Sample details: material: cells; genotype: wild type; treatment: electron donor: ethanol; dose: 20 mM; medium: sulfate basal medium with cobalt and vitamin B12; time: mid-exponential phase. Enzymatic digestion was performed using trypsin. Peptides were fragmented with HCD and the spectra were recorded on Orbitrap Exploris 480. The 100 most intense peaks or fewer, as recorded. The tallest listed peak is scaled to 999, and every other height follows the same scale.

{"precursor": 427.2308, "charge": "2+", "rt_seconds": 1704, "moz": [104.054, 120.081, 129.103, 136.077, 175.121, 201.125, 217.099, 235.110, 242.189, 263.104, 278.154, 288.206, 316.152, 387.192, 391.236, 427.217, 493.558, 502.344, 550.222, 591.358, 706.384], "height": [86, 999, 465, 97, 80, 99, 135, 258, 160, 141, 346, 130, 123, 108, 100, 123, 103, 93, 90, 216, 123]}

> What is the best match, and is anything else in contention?
FDSIIKM (95%)

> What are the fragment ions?
278.154 y2, 391.236 y3, 591.358 y5, 706.384 y6, 263.104 b2, 235.110 a2, 201.125 int SI, 242.189 int IK, 316.152 int DSI, 104.054 imm M, 120.081 imm F

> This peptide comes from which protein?
NADH-quinone oxidoreductase subunit F (C3Y92_00835, A0A4P6HFD4, Solidesulfovibrio carbinolicus), residues 484 to 490.

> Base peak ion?
m/z: 120.081 | Ion: imm F | Description: the immonium ion of phenylalanine

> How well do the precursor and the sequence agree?
Calc. m/z 427.2280, error +6.5 ppm.

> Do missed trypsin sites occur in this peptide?
1, namely after K6.